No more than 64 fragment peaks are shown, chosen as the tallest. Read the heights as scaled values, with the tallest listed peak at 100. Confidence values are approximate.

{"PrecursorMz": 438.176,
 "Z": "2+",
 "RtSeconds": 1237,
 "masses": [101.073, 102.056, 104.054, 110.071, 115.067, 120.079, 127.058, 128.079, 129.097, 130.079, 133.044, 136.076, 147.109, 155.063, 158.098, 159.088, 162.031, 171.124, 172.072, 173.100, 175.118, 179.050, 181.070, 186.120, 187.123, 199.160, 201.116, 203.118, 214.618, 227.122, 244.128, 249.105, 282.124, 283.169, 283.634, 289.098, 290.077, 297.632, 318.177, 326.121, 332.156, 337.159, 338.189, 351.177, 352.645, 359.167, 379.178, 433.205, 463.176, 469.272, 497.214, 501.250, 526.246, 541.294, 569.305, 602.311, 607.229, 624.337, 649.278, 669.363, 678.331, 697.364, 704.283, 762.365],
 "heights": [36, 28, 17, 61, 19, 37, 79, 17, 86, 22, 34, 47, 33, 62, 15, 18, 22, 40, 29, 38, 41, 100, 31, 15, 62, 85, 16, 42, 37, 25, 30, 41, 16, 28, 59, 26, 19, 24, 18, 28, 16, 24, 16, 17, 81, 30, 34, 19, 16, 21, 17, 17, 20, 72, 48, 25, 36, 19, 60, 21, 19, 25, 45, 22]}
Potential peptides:
- GNPGSHFC(+57.02) 98%
Modified residues: carbamidomethylation on C8 | Chemical formula: C36H50N12O12S | Monoisotopic mass: 874.3392 Da | Bonds covered: 5 of 7 | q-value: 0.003 | From protein: Myeloblastin (PRTN3, P24158) | Residues: 49-56 | Species: Homo sapiens | Stretches of unproven order: G1-N2, G4-S5
Annotated peaks: 179.05 is y(1); 352.65 is y(6)^2+; 110.07 is imm(H); 704.28 is y(6); 120.08 is imm(F); 607.23 is y(5); 133.04 is imm(C(cam)); 172.07 is b(2); 326.12 is y(2); 463.18 is y(3)

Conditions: The sample comes from Homo sapiens. Saliva in urea buffer, reduced with TCEP, alkylated with IAA, SP3 bead cleanup, trypsin/Lys-C digestion; nanoAcquity BEH C18 nanoLC (160 min gradient) coupled to Q Exactive, data-dependent top-12, label-free. Conditions of this sample: material: saliva. The protease here was trypsin. Recorded on Q Exactive.